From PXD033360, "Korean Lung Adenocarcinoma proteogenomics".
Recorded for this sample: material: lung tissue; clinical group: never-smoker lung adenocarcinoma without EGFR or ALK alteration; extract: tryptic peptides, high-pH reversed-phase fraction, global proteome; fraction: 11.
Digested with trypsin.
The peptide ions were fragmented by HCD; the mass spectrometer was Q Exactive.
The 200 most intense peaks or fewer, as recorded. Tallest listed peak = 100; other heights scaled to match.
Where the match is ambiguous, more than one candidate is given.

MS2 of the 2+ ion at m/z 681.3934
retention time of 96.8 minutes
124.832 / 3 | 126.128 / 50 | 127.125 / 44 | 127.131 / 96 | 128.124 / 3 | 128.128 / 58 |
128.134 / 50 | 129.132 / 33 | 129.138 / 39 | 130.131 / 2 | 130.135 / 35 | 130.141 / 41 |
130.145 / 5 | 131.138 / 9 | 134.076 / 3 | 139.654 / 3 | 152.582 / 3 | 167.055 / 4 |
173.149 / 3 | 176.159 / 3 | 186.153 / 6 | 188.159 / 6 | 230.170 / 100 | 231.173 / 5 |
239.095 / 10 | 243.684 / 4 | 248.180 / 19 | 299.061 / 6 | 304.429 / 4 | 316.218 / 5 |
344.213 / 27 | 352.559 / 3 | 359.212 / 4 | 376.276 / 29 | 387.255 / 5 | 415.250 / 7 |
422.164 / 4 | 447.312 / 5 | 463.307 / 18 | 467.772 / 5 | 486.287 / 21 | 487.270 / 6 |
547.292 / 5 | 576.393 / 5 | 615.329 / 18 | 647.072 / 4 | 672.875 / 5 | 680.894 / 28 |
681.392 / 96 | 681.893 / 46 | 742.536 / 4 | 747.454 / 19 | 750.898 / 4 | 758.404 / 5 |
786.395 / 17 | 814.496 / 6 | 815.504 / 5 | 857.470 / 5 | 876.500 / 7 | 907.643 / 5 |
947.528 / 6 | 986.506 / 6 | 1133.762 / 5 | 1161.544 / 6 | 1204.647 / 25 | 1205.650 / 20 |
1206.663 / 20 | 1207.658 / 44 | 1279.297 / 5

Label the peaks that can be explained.
376.276,y1 +K(tmt)
463.307,y2 +S
576.393,y3 +L
747.454,y5 +GN
876.500,y6 +E
947.528,y7 +A
344.213,b1 +(tmt)-N
415.250,b2 +A
486.287,b3 +A
615.329,b4 +E
786.395,b6 +GN
986.506,b8 +LS
316.218,a1
387.255,a2
758.404,a6
672.875,precursor-NH3^2
681.392,precursor^2
230.170,intact tag
126.128,reporter
127.125,reporter
127.131,reporter
128.124,reporter
128.128,reporter
128.134,reporter
129.132,reporter
129.138,reporter
130.131,reporter
130.135,reporter
130.141,reporter
130.145,reporter
131.138,reporter
231.173,intact tag+i
681.893,precursor^2+i

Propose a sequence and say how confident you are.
{"(tmt)-NAAEGNLSK(tmt)": "99%"}

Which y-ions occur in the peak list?
y1, y2, y3, y5, y6 and y7.

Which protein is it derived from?
Pentatricopeptide repeat-containing protein 2, mitochondrial (PTCD2, Q8WV60), residues 295 to 303.

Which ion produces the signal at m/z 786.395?
The ion b6 accounts for m/z 786.395: the first 6 residues (NAAEGN), charge 1+.

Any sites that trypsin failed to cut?
Missed cleavages: none.